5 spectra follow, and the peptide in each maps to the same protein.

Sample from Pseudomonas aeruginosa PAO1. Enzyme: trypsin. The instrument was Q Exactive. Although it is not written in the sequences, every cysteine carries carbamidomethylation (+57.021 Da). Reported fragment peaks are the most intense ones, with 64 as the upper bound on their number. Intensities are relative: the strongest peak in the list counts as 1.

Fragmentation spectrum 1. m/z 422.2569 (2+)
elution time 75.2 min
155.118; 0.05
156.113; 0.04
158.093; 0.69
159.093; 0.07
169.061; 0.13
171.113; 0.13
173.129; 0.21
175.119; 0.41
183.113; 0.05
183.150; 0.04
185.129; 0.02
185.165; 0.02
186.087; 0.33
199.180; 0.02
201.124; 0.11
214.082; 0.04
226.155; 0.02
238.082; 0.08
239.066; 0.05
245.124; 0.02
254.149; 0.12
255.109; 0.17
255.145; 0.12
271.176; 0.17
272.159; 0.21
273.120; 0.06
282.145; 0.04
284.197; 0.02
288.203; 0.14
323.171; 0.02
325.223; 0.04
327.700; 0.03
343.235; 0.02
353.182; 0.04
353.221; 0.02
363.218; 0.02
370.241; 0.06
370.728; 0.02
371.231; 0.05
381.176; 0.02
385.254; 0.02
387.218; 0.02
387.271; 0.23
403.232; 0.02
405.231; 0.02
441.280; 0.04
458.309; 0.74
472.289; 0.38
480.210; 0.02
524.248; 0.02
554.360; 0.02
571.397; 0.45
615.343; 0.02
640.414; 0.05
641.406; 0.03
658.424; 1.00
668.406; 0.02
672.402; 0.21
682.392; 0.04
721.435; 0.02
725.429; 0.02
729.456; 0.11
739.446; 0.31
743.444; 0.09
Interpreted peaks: 175.119 = y1; 288.203 = y2; 387.271 = y3; 458.309 = y4; 571.397 = y5; 658.424 = y6; 729.456 = y7; 186.087 = b2; 273.120 = b3; 271.176 = y2-NH3; 370.241 = y3-NH3; 441.280 = y4-NH3; 640.414 = y6-H2O; 169.061 = b2-NH3; 255.109 = b3-H2O; 158.093 = a2; 245.124 = a3; 173.129 = int(SL-CO); 183.113 = int(SL-H2O); 185.129 = int(LA); 201.124 = int(SL); 284.197 = int(LAV)
Likeliest peptide: NASLAVLR
Assignment confidence: firm
Probably co-isolated: VATVSLPR/2 at m/z 421.76, with 171.113 = b2; 272.159 = b3; 371.231 = b4; 385.254 = y3; 472.289 = y4; 672.402 = y6; 743.444 = y7

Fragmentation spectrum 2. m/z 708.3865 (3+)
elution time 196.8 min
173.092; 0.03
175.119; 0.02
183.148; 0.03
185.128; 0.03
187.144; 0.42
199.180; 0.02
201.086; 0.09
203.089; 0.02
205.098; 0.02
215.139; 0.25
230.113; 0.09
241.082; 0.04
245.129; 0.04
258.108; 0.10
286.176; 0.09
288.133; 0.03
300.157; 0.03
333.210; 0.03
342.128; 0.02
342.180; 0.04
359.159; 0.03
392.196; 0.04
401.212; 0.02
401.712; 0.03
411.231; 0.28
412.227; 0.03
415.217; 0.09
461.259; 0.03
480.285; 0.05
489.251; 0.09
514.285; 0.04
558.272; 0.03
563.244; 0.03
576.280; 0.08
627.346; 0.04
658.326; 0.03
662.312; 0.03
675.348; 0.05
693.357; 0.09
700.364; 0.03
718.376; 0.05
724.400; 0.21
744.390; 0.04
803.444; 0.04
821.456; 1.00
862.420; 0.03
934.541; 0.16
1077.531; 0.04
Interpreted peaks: 333.210 = y3; 480.285 = y4; 627.346 = y5; 724.400 = y6; 821.456 = y7; 411.231 = y7^2; 934.541 = y8; 215.139 = b2; 286.176 = b3; 415.217 = b4; 514.285 = b5; 718.376 = b7; 803.444 = y7-H2O; 700.364 = b7-H2O; 187.144 = a2; 173.092 = int(AE-CO); 185.128 = int(LA); 201.086 = int(AE); 205.098 = int(GF); 230.113 = int(TQ); 245.129 = int(PF); 258.108 = int(QE); 300.157 = int(AEV); 342.180 = int(PPF); 392.196 = int(PFF); 489.251 = int(PPFF); 576.280 = int(PPFFS); 675.348 = int(PPFFSV)
Likeliest peptide: TLAEVGFTQEIIPPFFSVK
Assignment confidence: firm

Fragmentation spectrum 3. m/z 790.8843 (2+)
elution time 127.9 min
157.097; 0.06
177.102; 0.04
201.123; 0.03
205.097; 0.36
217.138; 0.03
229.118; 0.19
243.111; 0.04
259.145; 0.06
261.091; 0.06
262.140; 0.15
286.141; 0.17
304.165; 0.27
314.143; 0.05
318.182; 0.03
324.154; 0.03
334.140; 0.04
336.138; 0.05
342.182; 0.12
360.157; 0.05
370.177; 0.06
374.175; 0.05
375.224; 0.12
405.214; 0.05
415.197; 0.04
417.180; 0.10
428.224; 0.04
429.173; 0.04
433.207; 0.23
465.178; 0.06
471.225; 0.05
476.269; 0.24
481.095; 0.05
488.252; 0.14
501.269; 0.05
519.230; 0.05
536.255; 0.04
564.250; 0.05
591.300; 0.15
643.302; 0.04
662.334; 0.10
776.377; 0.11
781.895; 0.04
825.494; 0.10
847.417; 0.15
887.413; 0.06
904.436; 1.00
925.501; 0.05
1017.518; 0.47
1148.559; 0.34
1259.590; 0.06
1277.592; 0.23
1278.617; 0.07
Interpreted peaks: 262.140 = y2; 375.224 = y3; 476.269 = y4; 591.300 = y5; 662.334 = y6; 776.377 = y7; 847.417 = y8; 904.436 = y9; 1017.518 = y10; 1148.559 = y11; 1277.592 = y12; 205.097 = b2; 304.165 = b3; 433.207 = b4; 564.250 = b5; 887.413 = y9-NH3; 1259.590 = y12-H2O; 415.197 = b4-H2O; 177.102 = a2; 405.214 = a4; 536.255 = a5; 157.097 = int(GV); 201.123 = int(VE-CO); 229.118 = int(VE); 261.091 = int(EM); 286.141 = int(GVE); 314.143 = int(GANA); 360.157 = int(VEM); 374.175 = int(EMI); 417.180 = int(GVEM)
Likeliest peptide: FGVEMIGANADTIDK
Assignment confidence: firm

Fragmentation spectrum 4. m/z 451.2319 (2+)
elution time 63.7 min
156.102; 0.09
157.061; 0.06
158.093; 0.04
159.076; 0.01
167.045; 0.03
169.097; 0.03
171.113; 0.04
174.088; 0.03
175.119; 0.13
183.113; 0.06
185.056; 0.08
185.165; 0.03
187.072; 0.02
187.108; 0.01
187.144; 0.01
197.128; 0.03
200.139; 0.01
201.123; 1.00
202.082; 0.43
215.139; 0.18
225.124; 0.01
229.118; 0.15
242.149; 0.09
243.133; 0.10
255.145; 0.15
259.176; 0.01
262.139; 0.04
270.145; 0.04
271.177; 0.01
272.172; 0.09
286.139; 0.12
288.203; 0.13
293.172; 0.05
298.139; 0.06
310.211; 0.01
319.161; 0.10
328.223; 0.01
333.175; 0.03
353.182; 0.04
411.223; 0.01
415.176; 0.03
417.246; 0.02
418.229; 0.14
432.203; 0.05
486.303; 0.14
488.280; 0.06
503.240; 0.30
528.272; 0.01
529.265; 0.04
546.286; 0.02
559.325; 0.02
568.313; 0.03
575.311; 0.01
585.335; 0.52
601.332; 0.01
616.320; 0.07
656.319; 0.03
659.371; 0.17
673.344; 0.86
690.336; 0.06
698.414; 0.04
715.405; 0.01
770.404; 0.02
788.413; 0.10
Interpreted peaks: 175.119 = y1; 272.172 = y2; 432.203 = y3; 503.240 = y4; 616.320 = y5; 673.344 = y6; 229.118 = b2; 286.139 = b3; 158.093 = y1-NH3; 255.145 = y2-NH3; 415.176 = y3-NH3; 656.319 = y6-NH3; 201.123 = a2; 171.113 = int(IG); 242.149 = int(GLA)
Likeliest peptide: DIGLACPR
Assignment confidence: firm

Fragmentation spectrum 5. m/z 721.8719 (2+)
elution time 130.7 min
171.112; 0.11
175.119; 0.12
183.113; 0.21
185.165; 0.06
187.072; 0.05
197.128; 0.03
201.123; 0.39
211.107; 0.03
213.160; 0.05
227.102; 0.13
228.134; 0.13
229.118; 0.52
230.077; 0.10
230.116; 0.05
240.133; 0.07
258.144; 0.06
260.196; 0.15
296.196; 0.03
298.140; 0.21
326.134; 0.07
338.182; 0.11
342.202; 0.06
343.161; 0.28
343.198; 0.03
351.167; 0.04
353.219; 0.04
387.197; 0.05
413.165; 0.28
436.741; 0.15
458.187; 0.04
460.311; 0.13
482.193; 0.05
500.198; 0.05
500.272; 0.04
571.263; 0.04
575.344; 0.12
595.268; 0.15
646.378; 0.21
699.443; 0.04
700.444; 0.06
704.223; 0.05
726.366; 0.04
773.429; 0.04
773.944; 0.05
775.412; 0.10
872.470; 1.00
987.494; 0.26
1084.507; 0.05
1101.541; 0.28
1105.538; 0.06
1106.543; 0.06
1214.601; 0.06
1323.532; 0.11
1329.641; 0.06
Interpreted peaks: 260.196 = y2; 460.311 = y4; 575.344 = y5; 646.378 = y6; 775.412 = y7; 872.470 = y8; 436.741 = y8^2; 987.494 = y9; 1101.541 = y10; 1329.641 = y12; 229.118 = b2; 342.202 = b3; 571.263 = b5; 1084.507 = y10-NH3; 211.107 = b2-H2O; 201.123 = a2; 187.072 = int(AD); 227.102 = int(PE); 228.134 = int(LN); 230.077 = int(ND); 298.140 = int(PEA); 343.161 = int(DLN); 413.165 = int(DPEA); 458.187 = int(DLND); 500.198 = int(PEADS)
Likeliest peptide: LDLNDPEADSILK
Assignment confidence: firm

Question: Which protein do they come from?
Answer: Carbamoyl phosphate synthase large chain (carB, P38100).

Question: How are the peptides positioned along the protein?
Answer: FGVEMIGANADTIDK (111-125), DIGLACPR (138-145), NASLAVLR (266-273), LDLNDPEADSILK (413-425), TLAEVGFTQEIIPPFFSVK (872-890).

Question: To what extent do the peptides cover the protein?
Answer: 6% of the protein: 63 of 1073 residues.